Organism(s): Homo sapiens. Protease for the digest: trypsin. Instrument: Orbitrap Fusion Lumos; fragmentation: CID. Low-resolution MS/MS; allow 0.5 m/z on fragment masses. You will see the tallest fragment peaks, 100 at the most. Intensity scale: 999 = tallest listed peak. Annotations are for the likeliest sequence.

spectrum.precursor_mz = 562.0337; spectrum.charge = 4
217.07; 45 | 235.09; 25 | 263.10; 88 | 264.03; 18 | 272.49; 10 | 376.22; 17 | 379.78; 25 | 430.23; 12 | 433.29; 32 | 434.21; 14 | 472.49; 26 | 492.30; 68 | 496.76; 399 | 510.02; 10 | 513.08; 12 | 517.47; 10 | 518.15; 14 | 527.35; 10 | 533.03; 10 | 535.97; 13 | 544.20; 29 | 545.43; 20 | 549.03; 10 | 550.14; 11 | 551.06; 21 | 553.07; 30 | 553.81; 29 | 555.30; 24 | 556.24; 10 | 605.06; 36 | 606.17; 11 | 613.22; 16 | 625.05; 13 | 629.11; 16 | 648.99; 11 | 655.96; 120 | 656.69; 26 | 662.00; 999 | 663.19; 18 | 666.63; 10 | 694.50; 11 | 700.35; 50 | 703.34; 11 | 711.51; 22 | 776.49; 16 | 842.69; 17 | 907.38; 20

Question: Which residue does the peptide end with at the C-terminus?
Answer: K, lysine.

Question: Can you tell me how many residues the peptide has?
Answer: 17 residues.

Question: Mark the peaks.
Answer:
mz,ion
433.29,y2 +GK[TMT6plex]
217.07,y2^2+
379.78,y5^2+ +PVE
662.00,y15^3+
700.35,y16^3+ +D
263.10,b2 +FD
496.76,b12^3+
544.20,y3-H2O
235.09,a2

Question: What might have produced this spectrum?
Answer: FDPYEHEALFHTPVEGK[TMT6plex]
Match confidence: very strong
Lower-ranked matches: nothing close

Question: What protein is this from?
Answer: GrpE protein homolog 1, mitochondrial (GRPEL1, Q9HAV7), residues 170 to 186.

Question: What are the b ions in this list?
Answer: b2 and b12.

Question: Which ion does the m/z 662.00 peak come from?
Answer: The signal at m/z 662.00 corresponds to y15^3+, namely the last 15 residues (PYEHEALFHTPVEGK), charge 3+.

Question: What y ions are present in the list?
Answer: y2, y5, y15 and y16.